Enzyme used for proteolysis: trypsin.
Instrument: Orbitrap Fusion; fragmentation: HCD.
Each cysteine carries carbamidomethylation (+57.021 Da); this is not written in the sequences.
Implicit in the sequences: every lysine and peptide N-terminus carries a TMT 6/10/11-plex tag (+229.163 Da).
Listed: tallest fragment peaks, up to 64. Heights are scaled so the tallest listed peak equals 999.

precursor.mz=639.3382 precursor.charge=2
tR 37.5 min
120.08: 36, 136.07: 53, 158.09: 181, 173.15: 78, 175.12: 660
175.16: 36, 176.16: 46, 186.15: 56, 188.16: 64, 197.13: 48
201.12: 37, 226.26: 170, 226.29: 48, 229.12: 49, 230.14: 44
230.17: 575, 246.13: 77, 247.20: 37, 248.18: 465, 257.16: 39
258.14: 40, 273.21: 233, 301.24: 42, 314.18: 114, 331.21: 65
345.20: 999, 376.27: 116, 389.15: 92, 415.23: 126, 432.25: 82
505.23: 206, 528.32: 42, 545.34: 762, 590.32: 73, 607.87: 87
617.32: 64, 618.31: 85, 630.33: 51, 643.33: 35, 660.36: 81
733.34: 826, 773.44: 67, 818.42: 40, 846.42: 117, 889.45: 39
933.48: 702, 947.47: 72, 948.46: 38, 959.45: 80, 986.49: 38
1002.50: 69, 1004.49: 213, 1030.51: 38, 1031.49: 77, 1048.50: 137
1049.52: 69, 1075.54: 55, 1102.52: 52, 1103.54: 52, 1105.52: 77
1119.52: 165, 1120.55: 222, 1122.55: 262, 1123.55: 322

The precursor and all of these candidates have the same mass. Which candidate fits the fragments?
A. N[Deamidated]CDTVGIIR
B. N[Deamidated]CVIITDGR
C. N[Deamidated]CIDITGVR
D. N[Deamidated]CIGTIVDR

Option C: N[Deamidated]CIDITGVR. Matched fragment ions of the b and y series: 6 for A, 6 for B, 14 for C and 9 for D.

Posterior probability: 99%
Fragment assignments:
  158.09 y1-NH3
  175.12 y1
  201.12 internal-ID-CO
  229.12 internal-ID
  230.17 intact tag
  257.16 y2-NH3
  258.14 internal-TGV
  314.18 y3-NH3
  331.21 y3
  345.20 b1
  389.15 internal-CID
  415.23 y4-NH3
  432.25 y4
  505.23 b2
  528.32 y5-NH3
  545.34 y5
  590.32 a3
  618.31 b3
  630.33 precursor-H2O^2
  643.33 y6-NH3
  660.36 y6
  733.34 b4
  773.44 y7
  818.42 a5
  846.42 b5
  933.48 y8
  947.47 b6
  986.49 b7-H2O
  1004.49 b7